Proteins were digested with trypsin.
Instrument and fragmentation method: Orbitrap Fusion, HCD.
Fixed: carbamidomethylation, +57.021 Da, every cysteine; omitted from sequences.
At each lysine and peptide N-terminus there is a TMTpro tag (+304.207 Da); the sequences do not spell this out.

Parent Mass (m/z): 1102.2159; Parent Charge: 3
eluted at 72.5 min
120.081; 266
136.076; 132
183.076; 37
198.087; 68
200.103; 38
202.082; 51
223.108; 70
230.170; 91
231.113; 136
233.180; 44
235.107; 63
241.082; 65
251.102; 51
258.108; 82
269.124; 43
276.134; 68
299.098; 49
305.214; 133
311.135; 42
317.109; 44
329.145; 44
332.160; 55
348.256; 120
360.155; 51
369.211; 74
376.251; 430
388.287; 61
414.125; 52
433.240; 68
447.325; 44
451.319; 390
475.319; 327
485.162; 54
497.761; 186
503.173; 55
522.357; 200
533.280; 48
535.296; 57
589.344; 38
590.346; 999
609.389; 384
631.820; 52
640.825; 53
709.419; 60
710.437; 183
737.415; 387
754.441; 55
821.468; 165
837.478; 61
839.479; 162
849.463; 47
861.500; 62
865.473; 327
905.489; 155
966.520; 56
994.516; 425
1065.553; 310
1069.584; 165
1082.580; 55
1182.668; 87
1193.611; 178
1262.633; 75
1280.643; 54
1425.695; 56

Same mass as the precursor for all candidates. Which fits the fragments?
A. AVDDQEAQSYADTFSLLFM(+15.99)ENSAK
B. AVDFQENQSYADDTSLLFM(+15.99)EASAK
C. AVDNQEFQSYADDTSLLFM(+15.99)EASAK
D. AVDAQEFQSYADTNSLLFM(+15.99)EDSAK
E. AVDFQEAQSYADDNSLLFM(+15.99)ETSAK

Choice E (AVDFQEAQSYADDNSLLFM(+15.99)ETSAK).

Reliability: 99%
Assigned peaks: y1 451.319 | y2 522.357 | y3 609.389 | y4 710.437 | y5 839.479 | b1 376.251 | b2 475.319 | b3 590.346 | b4 737.415 | b5 865.473 | b6 994.516 | b7 1065.553 | b8 1193.611 | b9 1280.643 | y5-H2O 821.468 | y7-CH4SO 1069.584 | y8-CH4SO 1182.668 | b9-H2O 1262.633 | b10-H2O 1425.695 | a1 348.256 | a2 447.325 | a4 709.419 | a5 837.478 | a6 966.520 | AQ internal 200.103 | NS internal 202.082 | SY-CO internal 223.108 | YA internal 235.107 | SY internal 251.102 | QE internal 258.108 | FQ internal 276.134 | DNS-H2O internal 299.098 | QEA-H2O internal 311.135 | DNS internal 317.109 | QEA internal 329.145 | immonium F 120.081 | immonium Y 136.076 | intact tag 305.214